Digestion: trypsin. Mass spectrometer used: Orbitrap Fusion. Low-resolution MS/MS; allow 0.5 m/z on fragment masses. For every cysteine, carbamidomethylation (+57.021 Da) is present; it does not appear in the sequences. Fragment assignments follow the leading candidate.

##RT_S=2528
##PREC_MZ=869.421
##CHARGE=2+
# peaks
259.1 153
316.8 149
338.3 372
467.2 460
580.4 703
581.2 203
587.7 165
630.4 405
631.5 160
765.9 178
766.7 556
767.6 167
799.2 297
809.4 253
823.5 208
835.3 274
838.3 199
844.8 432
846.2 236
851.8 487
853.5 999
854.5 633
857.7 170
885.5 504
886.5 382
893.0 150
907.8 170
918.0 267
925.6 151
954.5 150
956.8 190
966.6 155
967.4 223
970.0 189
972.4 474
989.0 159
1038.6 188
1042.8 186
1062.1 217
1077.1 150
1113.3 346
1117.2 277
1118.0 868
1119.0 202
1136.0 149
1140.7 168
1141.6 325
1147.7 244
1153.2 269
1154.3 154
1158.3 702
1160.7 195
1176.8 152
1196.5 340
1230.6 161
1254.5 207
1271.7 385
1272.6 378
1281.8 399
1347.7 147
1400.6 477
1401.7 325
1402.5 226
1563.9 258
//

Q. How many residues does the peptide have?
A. A total of 14 residues.

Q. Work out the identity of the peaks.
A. y2 338.3, y3 467.2, y4 580.4, y5 766.7, y5 13C 767.6, y6 853.5, y6 13C 854.5, b8 885.5, b9-H2O 954.5, y7 966.6, b9 972.4, b10-H2O 1140.7, b11 1271.7, b11 13C 1272.6, y10 1281.8, b12 1400.6, b12 13C 1401.7, b13 1563.9

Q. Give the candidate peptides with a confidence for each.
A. DEVIEDALSWIEYR (99%)

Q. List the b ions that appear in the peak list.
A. b8, b9, b11, b12 and b13.

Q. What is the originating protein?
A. Lysophospholipase (B2M23_00475, A0AAC9QQZ1), residues 253 to 266 (shared; other genes: 1).